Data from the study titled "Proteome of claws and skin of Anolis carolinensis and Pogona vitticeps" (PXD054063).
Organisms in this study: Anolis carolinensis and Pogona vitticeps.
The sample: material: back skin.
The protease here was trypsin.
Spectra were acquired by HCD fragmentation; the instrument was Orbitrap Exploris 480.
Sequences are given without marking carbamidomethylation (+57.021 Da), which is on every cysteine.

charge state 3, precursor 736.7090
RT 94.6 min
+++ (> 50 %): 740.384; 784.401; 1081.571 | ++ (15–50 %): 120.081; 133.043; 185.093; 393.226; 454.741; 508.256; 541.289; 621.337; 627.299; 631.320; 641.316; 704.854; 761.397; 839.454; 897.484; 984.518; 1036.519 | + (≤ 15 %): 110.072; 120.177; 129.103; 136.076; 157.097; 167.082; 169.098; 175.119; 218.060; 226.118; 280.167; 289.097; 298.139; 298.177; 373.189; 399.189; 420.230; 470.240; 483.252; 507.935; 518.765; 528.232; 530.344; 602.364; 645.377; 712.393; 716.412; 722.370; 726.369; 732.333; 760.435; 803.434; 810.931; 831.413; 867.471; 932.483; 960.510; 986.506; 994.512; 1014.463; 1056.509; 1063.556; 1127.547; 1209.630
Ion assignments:
175.119 y1 +R
393.226 y3 +FA
508.256 y4 +D
621.337 y5 +L
784.401 y6 +Y
897.484 y7 +I
984.518 y8 +S
1081.571 y9 +P
541.289 y9++
1209.630 y11 +GA
641.316 b6
740.384 b7 +V
839.454 b8 +V
1056.509 b10 +CG
1127.547 b11 +A
1063.556 y9-H2O
722.370 b7-H2O
712.393 a7
157.097 internal PS-CO
167.082 internal PS-H2O
169.098 internal PA
185.093 internal PS
218.060 internal CG
226.118 internal GAP
280.167 internal PSI-H2O
289.097 internal CGA
298.139 internal PAE
298.177 internal PSI
399.189 internal PAET
528.232 internal PAETE
627.299 internal PAETEV
120.081 immonium F
133.043 immonium C(cam)
136.076 immonium Y
Leading candidate: IPAETEVVCGAPSIYLDFAR
Est. probability: 99%
PTMs: only the fixed ones
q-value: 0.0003
Organism: Pogona vitticeps
Observed mass: 2207.105 Da